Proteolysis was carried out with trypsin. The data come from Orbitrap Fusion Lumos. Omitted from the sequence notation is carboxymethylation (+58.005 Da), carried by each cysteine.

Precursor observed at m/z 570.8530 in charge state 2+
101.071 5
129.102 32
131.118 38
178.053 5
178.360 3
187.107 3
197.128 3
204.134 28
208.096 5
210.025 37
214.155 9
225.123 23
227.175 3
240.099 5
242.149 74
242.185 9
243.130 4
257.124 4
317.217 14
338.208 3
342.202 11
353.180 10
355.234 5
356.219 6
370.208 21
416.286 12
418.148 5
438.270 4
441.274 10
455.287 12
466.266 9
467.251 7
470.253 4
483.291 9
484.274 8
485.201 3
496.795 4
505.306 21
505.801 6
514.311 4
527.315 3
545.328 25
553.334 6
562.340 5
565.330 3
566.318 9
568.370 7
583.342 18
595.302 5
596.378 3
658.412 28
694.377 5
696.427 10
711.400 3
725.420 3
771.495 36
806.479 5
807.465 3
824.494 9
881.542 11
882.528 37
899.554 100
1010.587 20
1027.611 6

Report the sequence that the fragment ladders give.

In neutral form, the 2+ precursor at m/z 570.8530 has a mass of 1139.691 Da.

y ions read from the C-terminal end; the starting point is water plus a proton (19.018):
y2 204.134: +185.116 = possibly G + K (order not shown)
y3 317.217: +113.083 = L/I
y4 416.286: +99.069 = V
y5 545.328: +129.042 = E
y6 658.412: +113.084 = L/I
y7 771.495: +113.083 = L/I
y8 899.554: +128.059 = Q
y9 1027.611: +128.057 = Q
From the final y ion to the full peptide (MH+): 113.09 = L/I

Beginning at a proton (1.007), read the b ions from the N-terminus:
b2 242.149: +241.142 = possibly L/I + Q (order not shown)
b3 370.208: +128.059 = Q
b4 483.291: +113.083 = L/I
b5 596.378: +113.087 = L/I
b6 725.420: +129.042 = E
b7 824.494: +99.074 = V
Gap between the last b ion and the whole peptide (MH+, less water): 298.19 = a gap, not read here

Partial sequence: LQQLLEVL[gap 185.116]. Mass does not tell L from I, so L stands for either.

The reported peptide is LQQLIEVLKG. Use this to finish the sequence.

KG weighs 185.116, for the gap of 185.116.
The whole peptide comes to 1139.691 Da, against 1139.691 measured.

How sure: very high, 99%
Peak labels: immonium Q (101.071) | y(2)-NH3 (187.107) | y(2) (204.134) | a(2) (214.155) | b(2)-NH3 (225.123) | internal LI (227.175) | b(2) (242.149) | internal LK (242.185) | internal QQ (257.124) | y(3) (317.217) | internal LIE-H2O (338.208) | internal IEV (342.202) | b(3)-NH3 (353.180) | internal QLI (355.234) | internal LIE (356.219) | b(3) (370.208) | y(4) (416.286) | y(8)-H2O^2+ (441.274) | internal LIEV (455.287) | b(4)-NH3 (466.266) | b(4) (483.291) | internal QLIE (484.274) | y(9)-H2O^2+ (505.306) | y(9)-NH3^2+ (505.801) | y(9)^2+ (514.311) | y(5)-H2O (527.315) | y(5) (545.328) | prec-NH3^2+ (562.340) | b(5) (596.378) | y(6) (658.412) | b(6) (725.420) | y(7) (771.495) | b(7)-H2O (806.479) | b(7)-NH3 (807.465) | b(7) (824.494) | y(8)-H2O (881.542) | y(8)-NH3 (882.528) | y(8) (899.554) | y(9)-NH3 (1010.587) | y(9) (1027.611)